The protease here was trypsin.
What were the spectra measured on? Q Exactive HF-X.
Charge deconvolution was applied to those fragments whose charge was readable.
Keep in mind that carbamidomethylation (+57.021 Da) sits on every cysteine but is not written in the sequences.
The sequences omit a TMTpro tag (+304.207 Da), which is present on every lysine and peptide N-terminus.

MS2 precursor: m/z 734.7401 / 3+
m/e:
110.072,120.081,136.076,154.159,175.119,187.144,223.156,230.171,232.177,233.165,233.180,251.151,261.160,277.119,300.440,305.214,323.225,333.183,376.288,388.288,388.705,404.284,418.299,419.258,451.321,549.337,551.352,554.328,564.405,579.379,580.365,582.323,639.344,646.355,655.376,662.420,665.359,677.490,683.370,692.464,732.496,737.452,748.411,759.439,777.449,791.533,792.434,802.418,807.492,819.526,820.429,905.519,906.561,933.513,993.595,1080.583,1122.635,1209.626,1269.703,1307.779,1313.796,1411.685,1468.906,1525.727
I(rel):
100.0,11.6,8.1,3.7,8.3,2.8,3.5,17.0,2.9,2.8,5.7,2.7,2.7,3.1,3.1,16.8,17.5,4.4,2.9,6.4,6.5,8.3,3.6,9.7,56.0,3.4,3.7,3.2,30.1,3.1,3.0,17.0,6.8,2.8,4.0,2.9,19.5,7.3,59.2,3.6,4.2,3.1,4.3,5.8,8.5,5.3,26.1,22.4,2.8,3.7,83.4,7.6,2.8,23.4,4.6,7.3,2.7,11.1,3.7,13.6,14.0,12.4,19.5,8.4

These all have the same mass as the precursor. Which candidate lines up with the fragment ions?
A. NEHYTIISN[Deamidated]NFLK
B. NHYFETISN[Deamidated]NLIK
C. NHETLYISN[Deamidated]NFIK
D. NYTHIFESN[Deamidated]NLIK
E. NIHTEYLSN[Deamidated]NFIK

D fits best. b and y ions matched in the spectrum: 4 for A, 10 for B, 4 for C, 17 for D and 3 for E.

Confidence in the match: almost certain, 99%
Fragment assignments: immonium H = 110.07, b4 = 820.43, b3 = 683.37, y1 = 451.32, y2 = 564.41, a4 = 792.43, b5 = 933.51, b4-H2O = 802.42, b3-H2O = 665.36, b2 = 582.32, intact tag = 305.21, b9 = 1411.69, immonium F = 120.08, b7 = 1209.63, b1 = 419.26, b10 = 1525.73, immonium Y = 136.08, a5 = 905.52, y3 = 677.49, b6 = 1080.58, y4 = 791.53, y6 = 993.60, a3 = 655.38, y8 = 1269.70, int HI-CO = 223.16, a2 = 554.33, int FE = 277.12, y5 = 906.56, int IF-CO = 233.17, int HI = 251.15, y7 = 1122.64, int IF = 261.16